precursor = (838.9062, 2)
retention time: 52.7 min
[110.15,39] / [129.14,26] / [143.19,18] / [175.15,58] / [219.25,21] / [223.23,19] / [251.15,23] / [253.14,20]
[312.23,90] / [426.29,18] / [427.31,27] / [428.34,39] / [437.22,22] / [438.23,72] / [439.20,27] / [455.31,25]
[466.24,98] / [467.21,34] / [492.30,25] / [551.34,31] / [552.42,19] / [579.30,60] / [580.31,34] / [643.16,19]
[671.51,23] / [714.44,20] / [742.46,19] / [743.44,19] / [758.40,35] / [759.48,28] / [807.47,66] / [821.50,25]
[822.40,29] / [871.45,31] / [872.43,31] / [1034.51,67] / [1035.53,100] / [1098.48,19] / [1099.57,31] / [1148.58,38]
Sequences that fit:
1. AAADHIYLSQDLGM(ox)R [very strong]
PTMs: oxidation on M14; Molecular formula: C71H113N21O24S; Precursor error: -0.6 ppm; Explained intensity: 38%; Bonds covered: 7 of 14; Precursor neutral mass: 1675.798 Da
Ion assignments: 175.15 y(1), 492.30 y(4), 822.40 y(7), 1098.48 y(9), 143.19 b(2), 466.24 b(5), 579.30 b(6), 742.46 b(7), 428.34 b(8)(2+), 438.23 a(5), 551.34 a(6), 110.15 immonium H, 467.21 b(5) 13C

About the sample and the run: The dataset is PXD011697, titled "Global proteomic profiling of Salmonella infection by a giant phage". Experimental condition: organism: Salmonella enterica serovar Typhimurium; material: cells; medium: M9CA medium with glucose. Peptides were produced with trypsin as the protease. Instrument: Orbitrap Fusion Lumos. Fragments were measured at unit resolution, so match them within 0.5 m/z.